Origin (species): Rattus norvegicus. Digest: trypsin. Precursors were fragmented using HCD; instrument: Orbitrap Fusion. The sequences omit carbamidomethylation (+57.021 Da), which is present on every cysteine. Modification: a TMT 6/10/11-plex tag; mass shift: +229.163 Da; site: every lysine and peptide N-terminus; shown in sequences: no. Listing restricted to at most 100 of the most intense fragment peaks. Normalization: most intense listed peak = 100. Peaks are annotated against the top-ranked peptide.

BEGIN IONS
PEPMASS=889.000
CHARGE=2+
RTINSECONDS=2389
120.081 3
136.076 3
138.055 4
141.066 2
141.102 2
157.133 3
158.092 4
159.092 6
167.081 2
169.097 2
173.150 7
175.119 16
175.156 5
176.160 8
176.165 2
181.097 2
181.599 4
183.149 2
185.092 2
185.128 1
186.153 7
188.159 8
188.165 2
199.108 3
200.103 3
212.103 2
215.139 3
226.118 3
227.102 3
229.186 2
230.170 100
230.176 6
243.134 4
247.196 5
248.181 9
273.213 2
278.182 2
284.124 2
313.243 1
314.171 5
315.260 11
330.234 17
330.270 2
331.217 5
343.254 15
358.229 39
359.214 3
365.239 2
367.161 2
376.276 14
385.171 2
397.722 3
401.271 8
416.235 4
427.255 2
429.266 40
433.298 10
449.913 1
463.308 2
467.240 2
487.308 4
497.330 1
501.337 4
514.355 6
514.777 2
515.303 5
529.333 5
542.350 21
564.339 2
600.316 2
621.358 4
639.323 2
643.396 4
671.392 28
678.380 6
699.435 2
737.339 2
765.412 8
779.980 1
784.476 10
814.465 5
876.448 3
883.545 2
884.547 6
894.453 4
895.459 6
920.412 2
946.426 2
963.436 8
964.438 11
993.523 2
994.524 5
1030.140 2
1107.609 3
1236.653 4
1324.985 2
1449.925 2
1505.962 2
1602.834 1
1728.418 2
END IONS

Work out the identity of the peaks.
{"376.28": "y(1)", "433.30": "y(2)", "564.34": "y(3)", "621.36": "y(4)", "678.38": "y(5)", "765.41": "y(6)", "894.45": "y(7)", "993.52": "y(8)", "358.23": "b(1)", "429.27": "b(2)", "542.35": "b(3)", "671.39": "b(4)", "784.48": "b(5)", "883.55": "b(6)", "876.45": "y(7)-H2O", "330.23": "a(1)", "401.27": "a(2)", "514.36": "a(3)", "643.40": "a(4)", "314.17": "AIE internal", "427.26": "AIEL internal", "230.17": "cleaved tag"}

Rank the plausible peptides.
QAIELVESGGMGK
Confidence: firm, 99%

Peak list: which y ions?
y1, y2, y3, y4, y5, y6, y7 and y8.

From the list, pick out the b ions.
b1, b2, b3, b4, b5 and b6.

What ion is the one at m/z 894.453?
Ion y(7) is the peak at m/z 894.453: the last 7 residues (ESGGMGK), charge 1+.

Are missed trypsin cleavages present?
Zero missed sites.